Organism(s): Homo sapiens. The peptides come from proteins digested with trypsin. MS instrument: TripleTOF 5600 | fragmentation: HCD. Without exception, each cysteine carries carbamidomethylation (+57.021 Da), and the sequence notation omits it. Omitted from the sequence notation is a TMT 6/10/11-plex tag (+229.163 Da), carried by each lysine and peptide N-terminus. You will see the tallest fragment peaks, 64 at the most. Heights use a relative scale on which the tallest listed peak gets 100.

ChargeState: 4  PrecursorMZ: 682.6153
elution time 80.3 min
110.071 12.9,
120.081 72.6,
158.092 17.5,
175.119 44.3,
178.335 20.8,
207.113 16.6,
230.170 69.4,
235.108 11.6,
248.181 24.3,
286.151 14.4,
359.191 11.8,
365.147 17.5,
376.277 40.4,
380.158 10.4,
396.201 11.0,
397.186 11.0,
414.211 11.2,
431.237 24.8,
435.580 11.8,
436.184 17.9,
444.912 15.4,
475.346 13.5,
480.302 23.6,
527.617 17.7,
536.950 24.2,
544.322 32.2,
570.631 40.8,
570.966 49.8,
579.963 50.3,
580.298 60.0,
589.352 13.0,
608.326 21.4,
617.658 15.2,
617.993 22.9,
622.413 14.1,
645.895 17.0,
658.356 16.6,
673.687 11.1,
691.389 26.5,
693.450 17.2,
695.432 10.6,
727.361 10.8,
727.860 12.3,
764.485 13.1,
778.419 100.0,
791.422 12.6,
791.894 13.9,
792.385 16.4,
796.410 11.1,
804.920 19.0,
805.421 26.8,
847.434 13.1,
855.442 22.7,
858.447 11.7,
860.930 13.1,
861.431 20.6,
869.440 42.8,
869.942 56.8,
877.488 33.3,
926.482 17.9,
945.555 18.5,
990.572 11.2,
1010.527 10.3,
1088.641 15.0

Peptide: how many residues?
Length: 18 residues.

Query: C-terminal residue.
The residue is arginine (R).

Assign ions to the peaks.
120.081 → F immonium
158.092 → y1-NH3+
175.119 → y1+
207.113 → int SF-CO
230.170 → whole tag
235.108 → int SF
286.151 → y2-NH3+
359.191 → b4++
414.211 → y3-NH3+
431.237 → y3+
444.912 → b7+++
536.950 → b9+++
544.322 → y4+
579.963 → b10+++
580.298 → b10+++ iso1
617.658 → b11+++
617.993 → b11+++ iso1
658.356 → b7-NH3++
691.389 → y5+
778.419 → y6+
796.410 → b9-NH3++
804.920 → b9++
805.421 → b9++ iso1
860.930 → b10-NH3++
861.431 → b10-NH3++ iso1
869.440 → b10++
869.942 → b10++ iso1
877.488 → y7+
990.572 → y8+
1010.527 → b13-NH3++

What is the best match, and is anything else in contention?
SERDEKEFEELVSFIQQR (very strong, 99%)

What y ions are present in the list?
y1, y3, y4, y5, y6, y7 and y8.